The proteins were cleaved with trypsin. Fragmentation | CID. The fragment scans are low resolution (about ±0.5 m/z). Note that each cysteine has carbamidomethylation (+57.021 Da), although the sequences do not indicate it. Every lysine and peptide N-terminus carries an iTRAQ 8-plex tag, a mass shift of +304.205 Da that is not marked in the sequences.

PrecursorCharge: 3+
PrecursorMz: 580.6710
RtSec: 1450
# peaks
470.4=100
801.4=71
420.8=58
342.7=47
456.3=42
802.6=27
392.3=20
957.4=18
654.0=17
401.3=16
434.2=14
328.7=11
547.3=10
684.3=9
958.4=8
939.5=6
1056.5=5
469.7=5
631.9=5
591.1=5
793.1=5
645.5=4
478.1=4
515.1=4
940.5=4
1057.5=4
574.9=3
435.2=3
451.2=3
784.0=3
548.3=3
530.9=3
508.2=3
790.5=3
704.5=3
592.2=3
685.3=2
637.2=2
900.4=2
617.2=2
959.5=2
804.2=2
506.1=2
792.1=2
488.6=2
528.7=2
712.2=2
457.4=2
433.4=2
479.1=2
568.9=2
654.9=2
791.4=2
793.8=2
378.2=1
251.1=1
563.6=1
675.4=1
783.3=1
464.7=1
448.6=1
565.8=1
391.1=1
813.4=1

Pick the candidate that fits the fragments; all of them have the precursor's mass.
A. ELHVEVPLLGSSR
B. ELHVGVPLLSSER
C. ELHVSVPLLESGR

Select B (ELHVGVPLLSSER). In terms of matched b and y ions, the counts are 14 for A, 25 for B and 12 for C.

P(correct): 0.99
Assignments:
342.7 b3^2
392.3 b4^2 or y7-H2O^2
401.3 y7^2
420.8 b5^2
434.2 b1
435.2 b1+i
470.4 b6^2
478.1 y4
479.1 y4+i
547.3 b2
548.3 b2+i
591.1 y5
631.9 b9^2
654.0 y12^2
684.3 b3
685.3 b3+i
801.4 y7
900.4 y8
939.5 b6
940.5 b6+i
957.4 y9
958.4 y9+i
1056.5 y10
1057.5 y10+i